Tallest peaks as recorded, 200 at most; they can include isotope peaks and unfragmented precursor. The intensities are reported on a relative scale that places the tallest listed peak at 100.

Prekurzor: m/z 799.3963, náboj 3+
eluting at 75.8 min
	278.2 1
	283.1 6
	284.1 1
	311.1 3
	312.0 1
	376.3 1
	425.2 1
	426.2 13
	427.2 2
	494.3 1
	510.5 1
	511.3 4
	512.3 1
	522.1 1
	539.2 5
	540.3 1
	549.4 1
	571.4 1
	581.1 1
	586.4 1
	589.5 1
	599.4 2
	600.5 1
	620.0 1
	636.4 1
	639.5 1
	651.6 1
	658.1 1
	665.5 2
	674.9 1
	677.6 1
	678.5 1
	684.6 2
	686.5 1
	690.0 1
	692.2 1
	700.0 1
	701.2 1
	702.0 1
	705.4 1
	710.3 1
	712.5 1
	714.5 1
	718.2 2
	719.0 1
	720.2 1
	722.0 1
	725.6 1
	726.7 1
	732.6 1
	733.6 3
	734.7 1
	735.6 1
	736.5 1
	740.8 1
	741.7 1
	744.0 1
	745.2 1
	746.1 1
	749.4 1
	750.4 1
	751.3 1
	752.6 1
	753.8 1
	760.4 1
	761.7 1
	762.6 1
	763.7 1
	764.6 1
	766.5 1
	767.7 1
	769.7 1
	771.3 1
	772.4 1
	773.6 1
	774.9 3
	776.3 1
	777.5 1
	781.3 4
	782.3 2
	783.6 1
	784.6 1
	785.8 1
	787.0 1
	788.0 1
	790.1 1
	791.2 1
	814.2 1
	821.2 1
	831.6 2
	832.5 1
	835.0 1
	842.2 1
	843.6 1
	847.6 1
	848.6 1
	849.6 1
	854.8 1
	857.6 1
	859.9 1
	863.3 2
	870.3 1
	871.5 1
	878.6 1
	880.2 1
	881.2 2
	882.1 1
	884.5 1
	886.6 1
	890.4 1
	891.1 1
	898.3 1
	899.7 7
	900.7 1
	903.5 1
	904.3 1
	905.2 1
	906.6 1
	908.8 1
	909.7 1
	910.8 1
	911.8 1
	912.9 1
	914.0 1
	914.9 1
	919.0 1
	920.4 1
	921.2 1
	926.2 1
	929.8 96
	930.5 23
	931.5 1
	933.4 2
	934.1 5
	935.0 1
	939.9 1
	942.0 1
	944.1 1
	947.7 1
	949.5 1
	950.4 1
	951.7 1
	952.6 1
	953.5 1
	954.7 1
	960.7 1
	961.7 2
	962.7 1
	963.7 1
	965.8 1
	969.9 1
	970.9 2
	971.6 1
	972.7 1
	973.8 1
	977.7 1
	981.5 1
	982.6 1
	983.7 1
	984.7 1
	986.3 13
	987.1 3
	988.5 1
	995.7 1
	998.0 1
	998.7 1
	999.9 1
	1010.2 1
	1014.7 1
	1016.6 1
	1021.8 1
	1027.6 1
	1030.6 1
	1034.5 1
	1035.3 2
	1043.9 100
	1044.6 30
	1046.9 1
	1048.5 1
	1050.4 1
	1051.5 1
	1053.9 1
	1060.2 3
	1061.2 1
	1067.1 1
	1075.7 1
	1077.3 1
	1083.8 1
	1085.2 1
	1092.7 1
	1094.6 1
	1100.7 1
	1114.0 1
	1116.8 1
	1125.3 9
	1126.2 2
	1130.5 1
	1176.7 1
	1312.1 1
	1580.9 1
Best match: FYDLPVILSTAYDTFKEDMK [high, 90%]
Formula: C112H166N22O34S
Error: +0.6 ppm
Intensity explained: 54%
Observed mass: 2395.167 Da
Termini: one end was not made by the enzyme
Residues the ladder does not order: P5-I7, L8-D18, M19-K20
Matched peaks:
774.9: y13²⁺
929.8: y16²⁺
986.3: y17²⁺
1043.9: y18²⁺
1125.3: y19²⁺
311.1: b2
426.2: b3
539.2: b4
1060.2: b18²⁺
283.1: a2
427.2: b3 M+1
540.3: b4 M+1

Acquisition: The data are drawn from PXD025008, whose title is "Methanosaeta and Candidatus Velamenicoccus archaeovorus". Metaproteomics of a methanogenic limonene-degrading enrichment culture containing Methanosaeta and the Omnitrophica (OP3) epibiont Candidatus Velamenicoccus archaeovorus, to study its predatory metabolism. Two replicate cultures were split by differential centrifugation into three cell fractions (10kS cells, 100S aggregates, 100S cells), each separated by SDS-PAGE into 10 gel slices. The sample: run type: fraction series; organism: Methanosaeta and Candidatus Velamenicoccus archaeovorus (enrichment culture); material: cells; medium: methanogenic medium with limonene as carbon source; fraction: gel slice 10. Proteins were cut into peptides with trypsin. Peptides were fragmented with CID and the spectra were recorded on LTQ Orbitrap Velos. Low-resolution MS/MS; allow 0.5 m/z on fragment masses.